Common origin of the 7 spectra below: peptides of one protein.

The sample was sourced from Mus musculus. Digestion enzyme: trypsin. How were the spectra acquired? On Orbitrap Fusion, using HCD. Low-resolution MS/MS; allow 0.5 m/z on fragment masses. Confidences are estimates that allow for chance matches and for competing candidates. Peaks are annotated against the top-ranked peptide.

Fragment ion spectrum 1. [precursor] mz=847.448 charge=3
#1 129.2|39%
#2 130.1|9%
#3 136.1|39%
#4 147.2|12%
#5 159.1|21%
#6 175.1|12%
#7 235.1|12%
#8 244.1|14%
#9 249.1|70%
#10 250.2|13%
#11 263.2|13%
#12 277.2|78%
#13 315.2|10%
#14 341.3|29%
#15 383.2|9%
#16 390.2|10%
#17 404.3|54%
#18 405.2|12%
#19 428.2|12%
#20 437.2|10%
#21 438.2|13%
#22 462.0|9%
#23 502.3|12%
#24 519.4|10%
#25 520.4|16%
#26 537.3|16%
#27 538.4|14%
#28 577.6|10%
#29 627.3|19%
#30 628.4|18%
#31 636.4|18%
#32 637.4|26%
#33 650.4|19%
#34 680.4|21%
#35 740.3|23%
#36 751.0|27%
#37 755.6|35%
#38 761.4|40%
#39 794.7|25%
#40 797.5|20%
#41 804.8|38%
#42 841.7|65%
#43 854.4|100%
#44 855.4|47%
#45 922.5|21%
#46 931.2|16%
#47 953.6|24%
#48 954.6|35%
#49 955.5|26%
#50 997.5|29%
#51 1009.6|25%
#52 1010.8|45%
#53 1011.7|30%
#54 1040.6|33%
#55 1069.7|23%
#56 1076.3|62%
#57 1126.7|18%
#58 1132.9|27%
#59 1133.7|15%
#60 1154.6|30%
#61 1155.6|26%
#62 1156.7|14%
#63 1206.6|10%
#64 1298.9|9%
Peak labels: 147.2 is y1+ +K, 404.3 is y3+ +TR, 519.4 is y4+ +D, 650.4 is y5+ +M, 797.5 is y6+ +F, 854.4 is y7+ +G, 953.6 is y8+ +V, 1040.6 is y9+ +S, 1154.6 is y10+ +N, 954.6 is y17++, 1076.3 is y19++ +GW, 1132.9 is y20++ +I, 755.6 is y20+++, 277.2 is b2+ +YL, 390.2 is b3+ +I, 761.4 is b6+ +GWK, 637.4 is b11++, 751.0 is b13++ +IN, 794.7 is b14++ +S, 129.2 is y1-H2O+, 502.3 is y4-NH3+, 249.1 is a2+, 841.7 is parent-H2O+++, 136.1 is imm(Y), 159.1 is imm(W), 405.2 is y3+ isotope, 855.4 is y7+ isotope
Proposed peptide: YLIGWKKPEGTINSVGFMDTRK (0.99)

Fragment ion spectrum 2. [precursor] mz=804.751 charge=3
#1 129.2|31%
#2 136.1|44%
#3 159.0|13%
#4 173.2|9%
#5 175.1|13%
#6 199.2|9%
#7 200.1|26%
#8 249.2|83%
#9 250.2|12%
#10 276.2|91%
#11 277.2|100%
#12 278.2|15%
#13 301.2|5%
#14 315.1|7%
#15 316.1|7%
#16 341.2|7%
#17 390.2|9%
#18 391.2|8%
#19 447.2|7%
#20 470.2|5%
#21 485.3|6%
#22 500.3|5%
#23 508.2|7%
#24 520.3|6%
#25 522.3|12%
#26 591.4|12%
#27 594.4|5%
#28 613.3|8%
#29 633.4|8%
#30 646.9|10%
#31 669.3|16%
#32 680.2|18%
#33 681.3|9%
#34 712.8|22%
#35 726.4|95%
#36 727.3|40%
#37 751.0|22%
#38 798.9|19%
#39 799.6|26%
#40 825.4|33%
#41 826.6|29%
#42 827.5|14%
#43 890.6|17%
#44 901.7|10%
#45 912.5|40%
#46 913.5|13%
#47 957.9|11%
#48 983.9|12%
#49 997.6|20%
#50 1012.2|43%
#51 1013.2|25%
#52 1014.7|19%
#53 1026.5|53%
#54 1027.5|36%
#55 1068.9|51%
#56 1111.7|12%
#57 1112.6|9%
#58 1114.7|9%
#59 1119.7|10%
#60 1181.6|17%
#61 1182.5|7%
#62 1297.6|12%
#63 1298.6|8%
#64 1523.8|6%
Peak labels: 175.1 is y1+ +R, 276.2 is y2+ +T, 522.3 is y4+ +MD, 669.3 is y5+ +F, 726.4 is y6+ +G, 825.4 is y7+ +V, 912.5 is y8+ +S, 1026.5 is y9+ +N, 1297.6 is y12+ +GTI, 1523.8 is y14+ +PE, 890.6 is y16++ +KK, 983.9 is y17++ +W, 1012.2 is y18++ +G, 712.8 is y19+++ +I, 277.2 is b2+ +YL, 390.2 is b3+ +I, 447.2 is b4+ +G, 633.4 is b5+ +W, 751.0 is b13++, 1119.7 is b20++, 249.2 is a2+, 1068.9 is y19++ or b19++, 798.9 is parent-H2O+++, 136.1 is imm(Y), 159.0 is imm(W), 727.3 is y6+ isotope, 913.5 is y8+ isotope, 1027.5 is y9+ isotope, 1298.6 is y12+ isotope
Proposed peptide: YLIGWKKPEGTINSVGFMDTR (0.99)

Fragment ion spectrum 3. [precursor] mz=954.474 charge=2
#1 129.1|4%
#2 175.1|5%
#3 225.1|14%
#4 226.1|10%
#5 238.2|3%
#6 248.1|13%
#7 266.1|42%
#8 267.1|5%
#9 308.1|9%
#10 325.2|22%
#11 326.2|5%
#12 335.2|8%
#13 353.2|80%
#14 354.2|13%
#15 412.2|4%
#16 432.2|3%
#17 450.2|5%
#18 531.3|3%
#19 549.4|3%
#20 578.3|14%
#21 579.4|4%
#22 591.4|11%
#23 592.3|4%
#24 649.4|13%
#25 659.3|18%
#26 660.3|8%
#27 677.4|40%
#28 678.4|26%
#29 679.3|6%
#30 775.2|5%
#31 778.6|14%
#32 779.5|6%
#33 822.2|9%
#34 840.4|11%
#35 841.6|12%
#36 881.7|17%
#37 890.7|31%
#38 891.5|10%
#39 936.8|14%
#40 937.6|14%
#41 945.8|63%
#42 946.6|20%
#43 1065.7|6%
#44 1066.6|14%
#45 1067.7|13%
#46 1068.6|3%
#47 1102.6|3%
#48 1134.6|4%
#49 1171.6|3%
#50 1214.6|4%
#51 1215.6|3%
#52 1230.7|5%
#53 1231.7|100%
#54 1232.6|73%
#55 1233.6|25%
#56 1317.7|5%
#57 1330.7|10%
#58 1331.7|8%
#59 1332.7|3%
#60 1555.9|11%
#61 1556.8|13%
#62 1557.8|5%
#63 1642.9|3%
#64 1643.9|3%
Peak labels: 175.1 is y1+ +R, 591.4 is y5+, 678.4 is y6+ +S, 1134.6 is y10+, 1231.7 is y11+ +P, 1330.7 is y12+ +V, 1555.9 is y14+ +PQ, 778.6 is y14++, 1642.9 is y15+ +S, 822.2 is y15++, 890.7 is y16++ +H, 129.1 is b2+ +GA, 266.1 is b3+ +H, 353.2 is b4+ +S, 450.2 is b5+ +P, 578.3 is b6+ +Q, 677.4 is b7+ +V, 1102.6 is b11+, 1230.7 is b12+ +Q, 1317.7 is b13+ +S, 1214.6 is y11-NH3+, 881.7 is y16-H2O++, 248.1 is b3-H2O+, 335.2 is b4-H2O+, 432.2 is b5-H2O+, 659.3 is b7-H2O+, 238.2 is a3+, 325.2 is a4+, 649.4 is a7+, 945.8 is parent-H2O++, 354.2 is b4+ isotope, 579.4 is b6+ isotope, 592.3 is y5+ isotope, 679.3 is y6+ isotope, 1215.6 is y11-NH3+ isotope, 1232.6 is y11+ isotope, 1331.7 is y12+ isotope, 1556.8 is y14+ isotope, 1643.9 is y15+ isotope
Proposed peptide: GAHSPQVPSQLQSPMTSR (0.99)

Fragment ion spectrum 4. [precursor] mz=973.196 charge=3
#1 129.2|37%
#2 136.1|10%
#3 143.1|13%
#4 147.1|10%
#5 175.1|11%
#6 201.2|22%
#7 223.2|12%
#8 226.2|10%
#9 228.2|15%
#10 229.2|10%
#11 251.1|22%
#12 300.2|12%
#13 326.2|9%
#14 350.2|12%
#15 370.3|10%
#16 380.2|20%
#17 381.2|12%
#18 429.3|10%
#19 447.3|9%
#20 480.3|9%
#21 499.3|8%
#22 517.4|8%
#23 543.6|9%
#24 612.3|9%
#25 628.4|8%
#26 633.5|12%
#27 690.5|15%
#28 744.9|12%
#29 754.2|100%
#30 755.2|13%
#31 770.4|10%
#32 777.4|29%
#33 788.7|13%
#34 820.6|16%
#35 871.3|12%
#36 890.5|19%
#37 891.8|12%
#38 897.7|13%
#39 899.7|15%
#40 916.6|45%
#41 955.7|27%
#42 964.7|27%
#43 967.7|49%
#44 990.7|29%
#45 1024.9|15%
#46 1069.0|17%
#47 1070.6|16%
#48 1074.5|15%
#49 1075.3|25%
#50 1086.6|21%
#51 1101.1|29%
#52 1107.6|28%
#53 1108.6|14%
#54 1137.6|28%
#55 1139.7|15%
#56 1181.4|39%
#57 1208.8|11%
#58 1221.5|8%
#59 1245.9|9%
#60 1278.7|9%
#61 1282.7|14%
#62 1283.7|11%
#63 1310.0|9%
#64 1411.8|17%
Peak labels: 147.1 is y1+ +K, 633.5 is y6+, 990.7 is y9+ +PFI, 1137.6 is y10+ +F, 754.2 is y14++, 916.6 is y17++ +PID, 1074.5 is y20++ +TNT, 1181.4 is y22++ +NV, 1310.0 is y24++ +EK, 300.2 is b3+ +DLA, 429.3 is b4+ +E, 770.4 is b7+ +KNV, 1411.8 is b13+, 964.7 is b18++, 129.2 is y1-H2O+, 955.7 is b18-H2O++, 201.2 is a2+, 1086.6 is b10+ or b20++, 1278.7 is b24++ or b12-H2O+
Proposed peptide: DLAEKNVTNTPIDPSGKFPFISLASKK (0.99)

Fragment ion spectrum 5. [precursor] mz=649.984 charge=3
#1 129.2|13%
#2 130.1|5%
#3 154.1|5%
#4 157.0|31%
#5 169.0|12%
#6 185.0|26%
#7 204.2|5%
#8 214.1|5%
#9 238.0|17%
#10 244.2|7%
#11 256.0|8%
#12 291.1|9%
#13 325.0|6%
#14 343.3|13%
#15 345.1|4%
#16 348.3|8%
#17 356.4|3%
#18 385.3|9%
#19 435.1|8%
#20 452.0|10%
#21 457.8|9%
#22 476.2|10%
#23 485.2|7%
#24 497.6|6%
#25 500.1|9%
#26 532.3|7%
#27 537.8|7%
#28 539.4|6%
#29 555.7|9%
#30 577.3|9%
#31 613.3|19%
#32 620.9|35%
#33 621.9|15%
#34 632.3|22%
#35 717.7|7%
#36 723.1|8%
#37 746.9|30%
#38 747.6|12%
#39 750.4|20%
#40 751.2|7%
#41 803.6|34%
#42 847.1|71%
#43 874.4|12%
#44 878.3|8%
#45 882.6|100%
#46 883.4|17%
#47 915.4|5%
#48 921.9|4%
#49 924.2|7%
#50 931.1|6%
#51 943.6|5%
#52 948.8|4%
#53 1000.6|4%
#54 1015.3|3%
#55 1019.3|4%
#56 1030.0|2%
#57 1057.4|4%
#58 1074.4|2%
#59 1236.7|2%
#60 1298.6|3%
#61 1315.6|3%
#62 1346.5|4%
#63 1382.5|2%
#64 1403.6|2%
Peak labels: 204.2 is y2+ +GK, 291.1 is y3+ +S, 348.3 is y4+ +G, 435.1 is y5+ +S, 750.4 is y8+ +SDI, 878.3 is y9+ +Q, 746.9 is y14++, 803.6 is y15++ +I, 847.1 is y16++ +S, 882.6 is y17++ +A, 931.1 is y18++ +P, 620.9 is y18+++, 185.0 is b2+ +SP, 256.0 is b3+ +A, 343.3 is b4+ +S, 485.2 is b9++, 129.2 is y1-H2O+, 921.9 is y18-H2O++, 238.0 is b3-H2O+, 476.2 is b9-H2O++, 157.0 is a2+, 751.2 is y8+ isotope
Proposed peptide: SPASIDRQNTQSDISGSGK (0.99)

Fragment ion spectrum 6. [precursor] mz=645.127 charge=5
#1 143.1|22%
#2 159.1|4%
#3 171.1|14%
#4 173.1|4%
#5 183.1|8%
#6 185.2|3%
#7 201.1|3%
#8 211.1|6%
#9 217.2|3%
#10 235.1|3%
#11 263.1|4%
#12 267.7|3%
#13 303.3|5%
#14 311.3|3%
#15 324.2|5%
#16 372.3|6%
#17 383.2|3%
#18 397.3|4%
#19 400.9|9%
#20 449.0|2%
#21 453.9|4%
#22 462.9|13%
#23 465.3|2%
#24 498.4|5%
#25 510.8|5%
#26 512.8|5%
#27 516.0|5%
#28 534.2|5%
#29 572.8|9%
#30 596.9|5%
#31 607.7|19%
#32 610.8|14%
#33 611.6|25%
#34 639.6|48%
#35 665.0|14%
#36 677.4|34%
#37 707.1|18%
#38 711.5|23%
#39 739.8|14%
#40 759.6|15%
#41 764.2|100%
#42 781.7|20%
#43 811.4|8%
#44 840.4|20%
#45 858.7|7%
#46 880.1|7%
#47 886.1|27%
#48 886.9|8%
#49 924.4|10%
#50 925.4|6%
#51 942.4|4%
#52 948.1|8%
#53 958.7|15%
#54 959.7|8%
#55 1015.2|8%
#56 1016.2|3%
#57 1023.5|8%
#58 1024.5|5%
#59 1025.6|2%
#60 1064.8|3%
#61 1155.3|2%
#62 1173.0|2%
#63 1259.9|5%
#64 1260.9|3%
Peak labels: 303.3 is y2+ +RK, 372.3 is y6++, 400.9 is y7++ +G, 465.3 is y8++ +E, 516.0 is y9++ +T, 858.7 is y15++, 572.8 is y15+++, 958.7 is y17++ +SL, 639.6 is y17+++, 1015.2 is y18++ +L, 677.4 is y18+++, 1064.8 is y19++ +V, 1259.9 is y23++, 840.4 is y23+++, 948.1 is y25+++ +WH, 171.1 is b2+ +VA, 143.1 is a2+, 886.1 is y24+++ or b25-H2O+++, 159.1 is imm(W)
Proposed peptide: VAPLWHSSSEVLSLADRTLETEGHGMDRK (0.99)

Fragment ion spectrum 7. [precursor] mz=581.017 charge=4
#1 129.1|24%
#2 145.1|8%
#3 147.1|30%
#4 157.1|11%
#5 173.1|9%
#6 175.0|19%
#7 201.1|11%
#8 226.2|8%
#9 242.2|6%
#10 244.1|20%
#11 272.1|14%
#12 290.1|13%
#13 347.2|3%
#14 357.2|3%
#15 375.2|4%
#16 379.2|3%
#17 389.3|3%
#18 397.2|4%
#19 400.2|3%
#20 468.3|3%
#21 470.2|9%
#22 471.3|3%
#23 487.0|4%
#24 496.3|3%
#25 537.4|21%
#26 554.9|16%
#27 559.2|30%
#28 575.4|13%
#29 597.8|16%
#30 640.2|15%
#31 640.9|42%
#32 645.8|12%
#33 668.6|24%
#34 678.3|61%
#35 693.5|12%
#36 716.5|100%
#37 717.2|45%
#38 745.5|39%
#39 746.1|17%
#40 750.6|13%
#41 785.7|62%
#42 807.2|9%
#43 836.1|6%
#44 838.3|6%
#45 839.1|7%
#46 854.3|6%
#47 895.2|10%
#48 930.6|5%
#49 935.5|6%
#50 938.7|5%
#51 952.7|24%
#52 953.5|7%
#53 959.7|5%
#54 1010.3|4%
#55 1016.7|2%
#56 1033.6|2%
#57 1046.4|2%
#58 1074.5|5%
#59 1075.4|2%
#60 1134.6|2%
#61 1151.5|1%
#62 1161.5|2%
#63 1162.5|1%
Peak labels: 147.1 is y1+ +K, 244.1 is y2+ +P, 347.2 is y3+ +C, 537.4 is y9++, 895.2 is y15++, 678.3 is y17+++ +LE, 716.5 is y18+++ +D, 745.5 is y19+++ +S, 175.0 is b2+ +SS, 290.1 is b3+ +D, 668.6 is b12++, 693.5 is b18+++, 129.1 is y1-H2O+, 226.2 is y2-H2O+, 157.1 is b2-H2O+, 272.1 is b3-H2O+, 375.2 is a4+
Proposed peptide: SSDLEDNRSEDSVRPWTCPK (0.99)

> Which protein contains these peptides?
Signal-induced proliferation-associated 1-like protein 1 (Sipa1l1, Q8C0T5).